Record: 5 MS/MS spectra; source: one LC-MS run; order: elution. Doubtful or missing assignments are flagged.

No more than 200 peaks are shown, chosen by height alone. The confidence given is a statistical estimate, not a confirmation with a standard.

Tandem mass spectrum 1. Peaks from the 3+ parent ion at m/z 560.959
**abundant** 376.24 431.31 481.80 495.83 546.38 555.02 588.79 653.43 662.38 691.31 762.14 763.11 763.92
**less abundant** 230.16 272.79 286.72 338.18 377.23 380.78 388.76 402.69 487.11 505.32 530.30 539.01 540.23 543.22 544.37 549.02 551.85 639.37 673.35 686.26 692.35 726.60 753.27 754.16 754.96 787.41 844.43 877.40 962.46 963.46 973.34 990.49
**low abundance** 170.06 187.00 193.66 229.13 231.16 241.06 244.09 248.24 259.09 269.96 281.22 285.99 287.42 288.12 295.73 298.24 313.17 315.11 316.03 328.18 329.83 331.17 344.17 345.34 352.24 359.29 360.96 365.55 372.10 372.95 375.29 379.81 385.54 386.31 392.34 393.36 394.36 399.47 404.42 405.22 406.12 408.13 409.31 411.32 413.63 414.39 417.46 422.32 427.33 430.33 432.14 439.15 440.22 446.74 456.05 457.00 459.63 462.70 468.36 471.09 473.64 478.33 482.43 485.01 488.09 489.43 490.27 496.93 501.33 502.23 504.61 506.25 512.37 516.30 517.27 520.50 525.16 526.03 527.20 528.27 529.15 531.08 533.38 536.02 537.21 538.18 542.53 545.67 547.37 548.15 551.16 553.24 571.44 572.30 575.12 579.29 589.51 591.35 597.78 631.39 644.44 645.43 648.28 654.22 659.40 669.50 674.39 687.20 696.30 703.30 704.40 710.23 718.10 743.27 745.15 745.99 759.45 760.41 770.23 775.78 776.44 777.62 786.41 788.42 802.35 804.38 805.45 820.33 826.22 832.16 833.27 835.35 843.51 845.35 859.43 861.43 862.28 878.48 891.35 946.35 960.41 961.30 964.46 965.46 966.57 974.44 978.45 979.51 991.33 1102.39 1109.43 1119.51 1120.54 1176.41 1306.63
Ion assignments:
m/z 286.72: b3^2+
m/z 376.24: y1
m/z 377.23: y1 iso1
m/z 386.31: b1
m/z 431.31: b6^2+
m/z 495.83: b7^2+
m/z 505.32: y2
m/z 506.25: y2 iso1
m/z 544.37: a3 or y3-H2O
m/z 546.38: y8-H2O^2+
m/z 572.30: b3
m/z 588.79: b9^2+
m/z 639.37: y10-H2O^2+
m/z 653.43: b10^2+
m/z 673.35: y4-H2O
m/z 686.26: b4-NH3
m/z 687.20: b4-NH3 iso1
m/z 691.31: y4
m/z 692.35: y4 iso1
m/z 703.30: b4
m/z 704.40: b4 iso1
m/z 786.41: b5-H2O
m/z 787.41: b5-NH3
m/z 788.42: b5-NH3 iso1
m/z 804.38: b5
m/z 805.45: b5 iso1
m/z 820.33: y5
m/z 861.43: b6
m/z 862.28: b6 iso1
m/z 877.40: y6
m/z 878.48: y6 iso1
m/z 978.45: y7
m/z 979.51: y7 iso1
m/z 990.49: b7
m/z 991.33: b7 iso1
m/z 1109.43: y8
m/z 1119.51: b8
m/z 1120.54: b8 iso1
Top hit: [+229.1629]-RGEMTGEEGEK[+229.1629] - 0.99

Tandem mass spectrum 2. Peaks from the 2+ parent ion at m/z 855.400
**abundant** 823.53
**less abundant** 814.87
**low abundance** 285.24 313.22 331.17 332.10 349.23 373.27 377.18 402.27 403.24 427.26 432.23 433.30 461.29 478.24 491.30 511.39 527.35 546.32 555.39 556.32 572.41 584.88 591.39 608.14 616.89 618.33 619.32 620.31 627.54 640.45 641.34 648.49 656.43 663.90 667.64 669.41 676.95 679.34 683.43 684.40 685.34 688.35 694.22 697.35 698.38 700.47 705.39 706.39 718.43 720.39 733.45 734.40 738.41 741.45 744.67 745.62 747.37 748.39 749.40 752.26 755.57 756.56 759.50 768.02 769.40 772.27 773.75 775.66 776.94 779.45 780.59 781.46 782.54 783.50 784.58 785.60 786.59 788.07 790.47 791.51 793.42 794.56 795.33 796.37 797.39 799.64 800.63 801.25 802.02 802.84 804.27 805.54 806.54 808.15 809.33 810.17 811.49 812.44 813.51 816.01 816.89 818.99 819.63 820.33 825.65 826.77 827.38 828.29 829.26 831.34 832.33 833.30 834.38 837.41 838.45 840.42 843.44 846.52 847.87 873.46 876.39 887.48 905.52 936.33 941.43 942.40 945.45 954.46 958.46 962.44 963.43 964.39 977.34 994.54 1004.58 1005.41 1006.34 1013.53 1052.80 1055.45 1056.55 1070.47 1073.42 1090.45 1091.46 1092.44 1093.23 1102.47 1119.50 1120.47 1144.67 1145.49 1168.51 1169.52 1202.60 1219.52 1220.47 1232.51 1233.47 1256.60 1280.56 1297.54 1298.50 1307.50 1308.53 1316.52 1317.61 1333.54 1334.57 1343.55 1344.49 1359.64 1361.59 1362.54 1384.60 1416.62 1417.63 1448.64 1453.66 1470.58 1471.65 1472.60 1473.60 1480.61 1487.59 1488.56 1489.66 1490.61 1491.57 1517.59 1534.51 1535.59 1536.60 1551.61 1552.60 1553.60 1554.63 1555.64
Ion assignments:
m/z 962.44: y9
m/z 963.43: y9 iso1
Top hit: [+229.1629]-M[+15.9949]NQEGAENLESSR - 0.90

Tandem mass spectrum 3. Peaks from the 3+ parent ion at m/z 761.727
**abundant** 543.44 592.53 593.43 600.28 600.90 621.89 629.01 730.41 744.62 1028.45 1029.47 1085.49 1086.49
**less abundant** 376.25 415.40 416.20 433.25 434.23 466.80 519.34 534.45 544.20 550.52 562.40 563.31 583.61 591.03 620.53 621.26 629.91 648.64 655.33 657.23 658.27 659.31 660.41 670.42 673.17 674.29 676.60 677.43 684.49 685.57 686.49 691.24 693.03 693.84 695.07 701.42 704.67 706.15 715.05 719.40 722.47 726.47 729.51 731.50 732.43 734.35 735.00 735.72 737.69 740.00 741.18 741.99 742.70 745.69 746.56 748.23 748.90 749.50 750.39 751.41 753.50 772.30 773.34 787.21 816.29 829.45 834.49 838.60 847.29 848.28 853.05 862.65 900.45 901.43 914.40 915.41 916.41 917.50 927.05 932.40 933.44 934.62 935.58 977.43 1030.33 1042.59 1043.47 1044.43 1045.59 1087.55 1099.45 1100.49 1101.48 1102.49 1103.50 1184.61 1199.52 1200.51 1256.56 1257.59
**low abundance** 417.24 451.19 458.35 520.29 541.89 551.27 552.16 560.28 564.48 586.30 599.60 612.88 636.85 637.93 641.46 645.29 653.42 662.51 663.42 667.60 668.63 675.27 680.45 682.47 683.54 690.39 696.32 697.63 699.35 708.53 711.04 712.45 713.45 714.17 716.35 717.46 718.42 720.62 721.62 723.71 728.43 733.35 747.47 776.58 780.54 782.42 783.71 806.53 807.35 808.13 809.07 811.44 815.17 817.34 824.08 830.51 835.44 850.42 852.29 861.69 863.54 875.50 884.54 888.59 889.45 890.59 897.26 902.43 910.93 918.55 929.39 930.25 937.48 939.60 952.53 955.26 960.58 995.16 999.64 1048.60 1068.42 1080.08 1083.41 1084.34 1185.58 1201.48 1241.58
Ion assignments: no assignments
Top hit: not identified

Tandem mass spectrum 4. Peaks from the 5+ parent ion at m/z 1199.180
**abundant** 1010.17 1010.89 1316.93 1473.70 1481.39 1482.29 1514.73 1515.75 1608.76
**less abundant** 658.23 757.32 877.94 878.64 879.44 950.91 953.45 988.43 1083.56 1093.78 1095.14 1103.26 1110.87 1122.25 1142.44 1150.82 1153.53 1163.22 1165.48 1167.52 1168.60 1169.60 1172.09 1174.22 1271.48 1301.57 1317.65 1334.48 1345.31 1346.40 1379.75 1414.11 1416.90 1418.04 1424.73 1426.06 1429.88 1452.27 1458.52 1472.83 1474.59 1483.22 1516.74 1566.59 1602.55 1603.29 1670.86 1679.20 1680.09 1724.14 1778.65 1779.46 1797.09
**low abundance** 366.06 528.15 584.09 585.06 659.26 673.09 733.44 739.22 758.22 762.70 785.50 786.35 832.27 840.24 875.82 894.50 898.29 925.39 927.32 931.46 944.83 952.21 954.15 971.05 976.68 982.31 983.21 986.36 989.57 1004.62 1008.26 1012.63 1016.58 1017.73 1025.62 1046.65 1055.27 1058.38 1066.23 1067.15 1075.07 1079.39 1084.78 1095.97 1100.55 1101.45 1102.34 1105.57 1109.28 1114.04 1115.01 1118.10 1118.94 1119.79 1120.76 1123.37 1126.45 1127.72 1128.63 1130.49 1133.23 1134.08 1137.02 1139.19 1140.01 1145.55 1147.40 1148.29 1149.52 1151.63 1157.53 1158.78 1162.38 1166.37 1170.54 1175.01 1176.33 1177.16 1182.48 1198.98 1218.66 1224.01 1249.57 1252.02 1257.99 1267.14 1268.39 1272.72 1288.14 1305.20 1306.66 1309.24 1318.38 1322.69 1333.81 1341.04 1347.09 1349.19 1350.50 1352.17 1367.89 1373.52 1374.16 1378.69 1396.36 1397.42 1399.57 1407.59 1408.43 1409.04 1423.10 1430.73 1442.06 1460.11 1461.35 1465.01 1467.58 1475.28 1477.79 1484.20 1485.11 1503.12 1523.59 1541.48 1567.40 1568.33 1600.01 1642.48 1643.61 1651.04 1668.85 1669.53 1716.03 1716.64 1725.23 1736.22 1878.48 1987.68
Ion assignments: no assignments
Top hit: unidentified

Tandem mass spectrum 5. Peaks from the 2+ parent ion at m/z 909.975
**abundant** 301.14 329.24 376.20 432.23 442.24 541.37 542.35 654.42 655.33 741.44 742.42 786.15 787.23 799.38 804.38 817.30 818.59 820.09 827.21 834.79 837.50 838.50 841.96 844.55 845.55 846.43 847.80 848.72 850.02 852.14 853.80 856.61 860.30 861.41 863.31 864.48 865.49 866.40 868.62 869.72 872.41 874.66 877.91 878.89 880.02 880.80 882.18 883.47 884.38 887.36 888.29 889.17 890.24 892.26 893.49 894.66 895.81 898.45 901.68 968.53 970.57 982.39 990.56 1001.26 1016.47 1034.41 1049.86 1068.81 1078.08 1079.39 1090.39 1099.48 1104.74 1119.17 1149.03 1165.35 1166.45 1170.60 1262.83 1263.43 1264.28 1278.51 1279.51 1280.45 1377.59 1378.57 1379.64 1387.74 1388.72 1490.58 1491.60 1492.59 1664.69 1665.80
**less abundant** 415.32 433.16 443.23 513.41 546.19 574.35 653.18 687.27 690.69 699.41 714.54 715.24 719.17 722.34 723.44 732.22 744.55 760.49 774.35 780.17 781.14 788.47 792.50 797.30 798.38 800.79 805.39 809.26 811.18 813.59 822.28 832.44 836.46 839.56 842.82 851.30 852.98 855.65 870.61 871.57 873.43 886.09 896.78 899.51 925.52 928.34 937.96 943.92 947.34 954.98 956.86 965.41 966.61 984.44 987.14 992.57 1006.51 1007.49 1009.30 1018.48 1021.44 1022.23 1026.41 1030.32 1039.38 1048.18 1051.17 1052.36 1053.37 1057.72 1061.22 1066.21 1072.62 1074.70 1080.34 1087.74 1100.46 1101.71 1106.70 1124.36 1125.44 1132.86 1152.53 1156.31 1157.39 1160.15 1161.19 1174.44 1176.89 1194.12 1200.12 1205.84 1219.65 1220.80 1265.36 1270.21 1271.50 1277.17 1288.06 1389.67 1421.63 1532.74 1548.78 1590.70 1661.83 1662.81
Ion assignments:
m/z 301.14: a1
m/z 329.24: b1
m/z 432.23: y3
m/z 433.16: y3 iso1
m/z 442.24: b2
m/z 443.23: b2 iso1
m/z 513.41: a3
m/z 541.37: b3
m/z 654.42: b4
m/z 655.33: b4 iso1
m/z 723.44: b5-H2O
m/z 741.44: b5
m/z 1021.44: y8
m/z 1165.35: y10
m/z 1278.51: y11
m/z 1377.59: y12
m/z 1387.74: b11
Top hit: [+229.1629]-VIVLSGLC[+57.0215]SNDC[+57.0215]PR - 0.55 or anything else - 0.45

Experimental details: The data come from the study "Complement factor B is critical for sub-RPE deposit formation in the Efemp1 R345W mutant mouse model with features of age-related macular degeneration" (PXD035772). The sample derives from Mus musculus. The digest was prepared with trypsin. Mass spectrometer: Orbitrap Fusion Lumos. Fragmentation method: CID. Low-resolution MS/MS; allow 0.5 m/z on fragment masses.